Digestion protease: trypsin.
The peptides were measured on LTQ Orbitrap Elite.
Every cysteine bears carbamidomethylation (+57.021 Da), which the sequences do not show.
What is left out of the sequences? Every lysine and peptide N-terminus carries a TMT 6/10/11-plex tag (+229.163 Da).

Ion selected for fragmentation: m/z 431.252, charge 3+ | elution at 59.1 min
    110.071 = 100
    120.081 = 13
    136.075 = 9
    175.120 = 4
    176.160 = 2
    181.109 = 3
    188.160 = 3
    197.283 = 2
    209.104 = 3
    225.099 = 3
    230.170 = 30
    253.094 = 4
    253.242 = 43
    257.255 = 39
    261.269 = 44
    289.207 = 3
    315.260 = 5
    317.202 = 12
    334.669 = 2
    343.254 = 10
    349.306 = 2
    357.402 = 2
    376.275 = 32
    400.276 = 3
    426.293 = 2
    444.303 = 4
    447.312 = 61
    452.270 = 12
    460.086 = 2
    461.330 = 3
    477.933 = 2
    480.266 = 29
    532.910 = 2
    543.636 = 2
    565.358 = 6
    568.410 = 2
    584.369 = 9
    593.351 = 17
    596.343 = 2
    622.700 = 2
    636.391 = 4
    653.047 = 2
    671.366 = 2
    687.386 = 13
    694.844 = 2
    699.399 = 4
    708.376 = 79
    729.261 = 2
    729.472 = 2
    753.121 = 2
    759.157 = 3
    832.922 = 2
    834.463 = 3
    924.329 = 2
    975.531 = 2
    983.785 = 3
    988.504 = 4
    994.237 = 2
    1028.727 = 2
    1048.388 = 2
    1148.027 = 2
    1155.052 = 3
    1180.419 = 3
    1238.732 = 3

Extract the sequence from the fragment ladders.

Neutral mass 1290.734 Da (precursor m/z 431.252, 3+).

y series, read from the C-terminus, starting from water plus a proton (19.018):
y1 376.275: +357.257 = K(+229.16)
y2 447.312: +71.037 = A
y3 584.369: +137.057 = H
y4 699.399: +115.030 = D
From the last y ion to the intact peptide (MH+): 592.34 = a gap (residues unknown)

Reading the b ions from the N-terminus, with a proton (1.007) as the start:
b1 317.202: +316.195 = S with the terminal +229.16
b2 480.266: +163.064 = Y
b3 593.351: +113.085 = L/I
b4 708.376: +115.025 = D
Difference between MH+ less water and the last b ion: 565.35 = a gap (residues unknown)

Spectrum assigned to SYLDHAK (calc. 1290.734 Da). These steps cannot tell L from I.

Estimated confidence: 99%
Peak assignments: 110.07 (H immonium), 136.08 (Y immonium), 181.11 (int(HA-CO)), 209.10 (int(HA)), 225.10 (int(DH-CO)), 230.17 (intact tag), 253.09 (int(DH)), 289.21 (a1), 317.20 (b1), 376.28 (y1), 447.31 (y2), 452.27 (a2), 480.27 (b2), 565.36 (a3), 584.37 (y3), 593.35 (b3), 699.40 (y4), 708.38 (b4)